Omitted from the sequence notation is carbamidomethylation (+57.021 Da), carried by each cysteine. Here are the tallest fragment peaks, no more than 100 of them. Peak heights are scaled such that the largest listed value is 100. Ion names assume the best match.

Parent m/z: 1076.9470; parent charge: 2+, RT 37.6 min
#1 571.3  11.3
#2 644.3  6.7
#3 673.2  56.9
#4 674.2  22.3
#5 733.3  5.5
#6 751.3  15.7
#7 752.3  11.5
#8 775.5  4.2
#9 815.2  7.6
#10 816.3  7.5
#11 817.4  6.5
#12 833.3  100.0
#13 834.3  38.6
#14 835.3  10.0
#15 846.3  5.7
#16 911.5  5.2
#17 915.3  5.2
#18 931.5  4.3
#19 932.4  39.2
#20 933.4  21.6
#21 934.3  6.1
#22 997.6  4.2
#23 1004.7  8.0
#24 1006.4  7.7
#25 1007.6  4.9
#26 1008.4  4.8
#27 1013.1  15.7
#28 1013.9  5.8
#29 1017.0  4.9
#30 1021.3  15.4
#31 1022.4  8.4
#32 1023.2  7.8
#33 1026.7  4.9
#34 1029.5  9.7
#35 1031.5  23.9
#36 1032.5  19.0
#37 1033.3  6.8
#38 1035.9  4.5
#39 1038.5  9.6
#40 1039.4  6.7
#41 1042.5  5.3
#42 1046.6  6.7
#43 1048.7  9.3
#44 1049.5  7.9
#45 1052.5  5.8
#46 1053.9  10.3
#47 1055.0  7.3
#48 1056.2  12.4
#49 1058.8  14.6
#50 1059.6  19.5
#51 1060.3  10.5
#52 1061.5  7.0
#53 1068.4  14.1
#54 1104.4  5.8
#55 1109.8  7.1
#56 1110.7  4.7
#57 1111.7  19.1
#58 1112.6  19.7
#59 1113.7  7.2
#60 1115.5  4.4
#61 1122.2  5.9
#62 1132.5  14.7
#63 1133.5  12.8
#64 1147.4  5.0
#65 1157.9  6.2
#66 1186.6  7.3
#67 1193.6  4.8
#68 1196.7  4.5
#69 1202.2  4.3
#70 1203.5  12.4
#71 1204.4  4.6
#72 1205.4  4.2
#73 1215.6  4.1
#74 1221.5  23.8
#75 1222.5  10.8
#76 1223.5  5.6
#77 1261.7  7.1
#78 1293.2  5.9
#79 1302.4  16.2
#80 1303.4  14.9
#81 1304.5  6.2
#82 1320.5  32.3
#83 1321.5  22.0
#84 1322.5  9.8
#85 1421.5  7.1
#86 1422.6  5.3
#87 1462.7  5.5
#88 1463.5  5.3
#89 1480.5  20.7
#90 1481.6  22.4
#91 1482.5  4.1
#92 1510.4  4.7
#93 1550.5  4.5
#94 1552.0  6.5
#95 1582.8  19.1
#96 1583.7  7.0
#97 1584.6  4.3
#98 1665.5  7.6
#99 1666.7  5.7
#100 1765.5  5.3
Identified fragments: {"y6": 673.2, "y7 +C": 833.3, "y8 +V": 932.4, "y9 +V": 1031.5, "y10 +T": 1132.5, "y11 +E": 1261.7, "y12 +C": 1421.5, "y13 +E": 1550.5, "b8": 1021.3, "b10 +TV": 1221.5, "b11 +V": 1320.5, "b12 +C": 1480.5, "y7-18": 815.2, "y8-17": 915.3, "y10-17": 1115.5, "b9-18": 1104.4, "b10-18": 1203.5, "b11-18": 1302.4, "y6 M+1": 674.2, "y7 M+1": 834.3, "y8 M+1": 933.4, "b8 M+1": 1022.4, "y9 M+1": 1032.5, "y10 M+1": 1133.5, "b10-18 M+1": 1204.4, "b10 M+1": 1222.5, "b11-18 M+1": 1303.4, "b11 M+1": 1321.5, "y12 M+1": 1422.6, "b12 M+1": 1481.6}
First choice: CLDVDECETVVCPGENEK
Confidence in the match: very strong, 99%
PTMs: only the fixed ones
Elemental formula: C85H137N23O36S3
Precursor mass error: +1.7 ppm
Intensity explained: 52%
From protein: Protein disulfide isomerase Creld1 (Creld1, Q91XD7)
Protein's organism: Mus musculus
Measured neutral mass: 2151.879 Da
Residues whose order the peaks leave open: C1-D5, P13-K18

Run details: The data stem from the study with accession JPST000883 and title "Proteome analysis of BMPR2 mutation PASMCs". Sample source (organism): Mus musculus. Sample details: material: pulmonary artery smooth muscle cells; genotype: BMPR2 mutant, PERK conditional knockout; treatment: hypoxia. Proteins were subjected to digestion with trypsin. Run on Orbitrap Fusion ETD. Fragment m/z values are accurate only to about 0.5.